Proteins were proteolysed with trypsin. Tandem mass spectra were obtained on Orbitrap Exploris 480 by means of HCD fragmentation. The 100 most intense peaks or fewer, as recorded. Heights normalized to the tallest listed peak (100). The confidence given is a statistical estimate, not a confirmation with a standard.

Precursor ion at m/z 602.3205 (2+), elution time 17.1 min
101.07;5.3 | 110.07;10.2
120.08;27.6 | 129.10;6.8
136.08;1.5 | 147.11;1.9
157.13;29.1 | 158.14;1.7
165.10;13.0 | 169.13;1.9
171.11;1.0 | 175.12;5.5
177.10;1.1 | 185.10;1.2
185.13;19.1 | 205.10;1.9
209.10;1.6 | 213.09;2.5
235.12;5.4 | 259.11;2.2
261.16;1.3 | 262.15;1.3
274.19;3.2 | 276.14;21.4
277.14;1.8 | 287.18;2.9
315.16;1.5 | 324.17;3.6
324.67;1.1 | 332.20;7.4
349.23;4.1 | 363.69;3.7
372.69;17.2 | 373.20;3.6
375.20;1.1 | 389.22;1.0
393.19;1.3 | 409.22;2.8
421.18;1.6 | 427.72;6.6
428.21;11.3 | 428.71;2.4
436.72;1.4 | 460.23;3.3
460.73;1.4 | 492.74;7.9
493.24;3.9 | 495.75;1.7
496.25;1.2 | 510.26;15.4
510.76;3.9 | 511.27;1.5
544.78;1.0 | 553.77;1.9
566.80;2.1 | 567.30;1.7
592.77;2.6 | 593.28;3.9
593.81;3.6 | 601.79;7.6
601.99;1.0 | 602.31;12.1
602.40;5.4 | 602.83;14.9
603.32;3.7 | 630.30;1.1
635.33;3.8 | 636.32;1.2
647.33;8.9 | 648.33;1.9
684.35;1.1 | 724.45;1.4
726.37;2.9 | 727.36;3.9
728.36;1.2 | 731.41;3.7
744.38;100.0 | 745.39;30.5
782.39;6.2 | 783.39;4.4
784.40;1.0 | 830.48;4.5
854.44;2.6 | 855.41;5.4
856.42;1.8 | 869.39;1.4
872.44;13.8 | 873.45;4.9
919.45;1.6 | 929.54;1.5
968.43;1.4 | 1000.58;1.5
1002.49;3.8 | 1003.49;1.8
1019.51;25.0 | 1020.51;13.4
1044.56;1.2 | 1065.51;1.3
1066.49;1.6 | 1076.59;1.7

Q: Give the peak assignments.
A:
y1	175.12
y2	262.15
y3	409.22
y4	510.26
y5	647.33
y5^2	324.17
y6	744.38
y6^2	372.69
y7	872.44
y7^2	436.72
y8	1019.51
y9^2	566.80
b2	185.13
b3	332.20
y5-NH3	630.30
y5-H2O^2	315.16
y6-H2O	726.37
y6-NH3	727.36
y6-H2O^2	363.69
y7-H2O	854.44
y7-NH3	855.41
y7-H2O^2	427.72
y7-NH3^2	428.21
y8-NH3	1002.49
a2	157.13
precursor-NH3^2	593.81
internal PH	235.12
internal IF	261.16
internal IFQ	389.22
immonium Q	101.07
immonium H	110.07
immonium F	120.08
a2 M+1	158.14
y6^2 M+1	373.20
y7-NH3^2 M+1	428.71
y4 M+1	511.27
y9^2 M+1	567.30
y5 M+1	648.33
y6-NH3 M+1	728.36
y6 M+1	745.39
y7-NH3 M+1	856.42
y7 M+1	873.45
y8-NH3 M+1	1003.49
y8 M+1	1020.51

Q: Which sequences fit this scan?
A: AIFQPHTFSR
Confidence: secure, 99%
Probably mixed in: GFAVVAEEVRK (2+, m/z 602.84): y1 147.11, b2 205.10, b3 276.14, b4 375.20, y6 731.41, y7 830.48, y9 1000.58